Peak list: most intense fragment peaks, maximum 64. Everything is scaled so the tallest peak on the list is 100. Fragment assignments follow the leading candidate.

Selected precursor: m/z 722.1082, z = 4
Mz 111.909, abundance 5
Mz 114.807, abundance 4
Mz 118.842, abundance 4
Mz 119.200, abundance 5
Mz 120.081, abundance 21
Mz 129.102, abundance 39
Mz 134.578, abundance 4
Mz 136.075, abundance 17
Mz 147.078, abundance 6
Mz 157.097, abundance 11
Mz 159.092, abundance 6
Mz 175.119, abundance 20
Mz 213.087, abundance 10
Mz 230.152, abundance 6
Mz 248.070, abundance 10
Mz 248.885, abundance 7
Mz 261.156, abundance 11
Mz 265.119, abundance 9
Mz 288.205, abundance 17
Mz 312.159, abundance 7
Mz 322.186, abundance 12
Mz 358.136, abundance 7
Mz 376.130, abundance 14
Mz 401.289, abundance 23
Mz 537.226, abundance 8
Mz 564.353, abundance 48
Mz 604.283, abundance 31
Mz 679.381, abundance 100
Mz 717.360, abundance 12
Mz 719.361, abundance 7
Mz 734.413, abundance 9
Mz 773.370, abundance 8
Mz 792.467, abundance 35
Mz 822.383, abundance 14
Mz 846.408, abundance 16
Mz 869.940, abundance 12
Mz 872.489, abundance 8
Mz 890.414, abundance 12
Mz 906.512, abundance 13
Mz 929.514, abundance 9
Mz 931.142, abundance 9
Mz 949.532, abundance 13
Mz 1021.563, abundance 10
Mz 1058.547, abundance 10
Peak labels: 175.119 [y1 +R], 288.205 [y2 +I], 401.289 [y3 +I], 564.353 [y4 +Y], 679.381 [y5 +D], 792.467 [y6 +L], 906.512 [y7 +N], 157.097 [b2 +GV], 129.102 [a2], 213.087 [internal-PD], 230.152 [internal-TK], 248.070 [internal-SC(cam)], 312.159 [internal-PDV], 358.136 [internal-ENN], 376.130 [internal-SC(cam)Q], 120.081 [imm F], 136.075 [imm Y]
Proposed peptide: GVSC(cam)QFGPDVTKAFLEENNLDYIIR [very likely, 90%]
Modified residues: carbamidomethylation on C4
Theoretical neutral mass: 2884.4065 Da
Precursor error: -1.0 ppm
Bond coverage: 8 of 24
Source protein: Serine/threonine-protein phosphatase 5 (PPP5C, P53041)
Location: 401-425
Neutral mass: 2884.404 Da

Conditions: The sample is from Homo sapiens. Experimental condition: strain: HAP1; material: cells; genotype: ADO knockout, transfected with JUNB-FLAG plasmid; health: chronic myelogenous leukemia derived cell line; treatment: non-targeting control siRNA; dose: 25 nM siRNA; medium: IMDM; extract: JUNB-FLAG immunoprecipitation (Flag-Trap), Arg-C digest. Run on Orbitrap Eclipse, fragmented with HCD.